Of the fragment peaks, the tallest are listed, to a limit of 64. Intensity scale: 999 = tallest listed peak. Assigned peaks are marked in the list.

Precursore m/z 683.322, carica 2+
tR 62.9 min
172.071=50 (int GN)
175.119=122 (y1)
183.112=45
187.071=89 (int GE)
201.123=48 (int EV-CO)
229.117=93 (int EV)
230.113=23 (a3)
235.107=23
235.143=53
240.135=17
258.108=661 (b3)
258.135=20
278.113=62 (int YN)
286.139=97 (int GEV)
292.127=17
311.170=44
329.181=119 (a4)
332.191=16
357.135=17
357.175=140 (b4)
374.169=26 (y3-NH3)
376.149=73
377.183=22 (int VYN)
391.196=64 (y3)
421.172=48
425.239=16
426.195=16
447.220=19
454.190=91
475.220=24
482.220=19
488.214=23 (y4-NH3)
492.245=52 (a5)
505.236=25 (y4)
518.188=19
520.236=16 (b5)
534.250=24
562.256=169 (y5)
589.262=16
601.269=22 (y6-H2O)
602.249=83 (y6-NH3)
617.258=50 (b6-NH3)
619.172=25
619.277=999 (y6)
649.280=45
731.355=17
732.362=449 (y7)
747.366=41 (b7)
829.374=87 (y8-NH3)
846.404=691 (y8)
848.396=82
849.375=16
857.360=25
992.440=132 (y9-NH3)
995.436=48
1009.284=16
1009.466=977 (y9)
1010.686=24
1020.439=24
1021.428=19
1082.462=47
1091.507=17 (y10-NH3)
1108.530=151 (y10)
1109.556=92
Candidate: AGEVYNLGGNSER 99%
Elemental formula: C56H88N18O22
Measured neutral mass: 1364.629 Da
Residues whose order the peaks leave open: A1-E3, S11-E12

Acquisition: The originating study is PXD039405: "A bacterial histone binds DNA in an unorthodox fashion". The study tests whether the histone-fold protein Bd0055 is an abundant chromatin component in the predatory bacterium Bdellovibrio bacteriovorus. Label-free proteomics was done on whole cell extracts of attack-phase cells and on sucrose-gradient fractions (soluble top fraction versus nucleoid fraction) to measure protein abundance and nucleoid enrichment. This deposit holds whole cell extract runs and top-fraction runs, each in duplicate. Sample details: organism: Bdellovibrio bacteriovorus; material: cells; extract: whole cell extract; method: Q Exactive, HCD, 120 min gradient. The protease here was trypsin. The spectra were recorded with HCD fragmentation.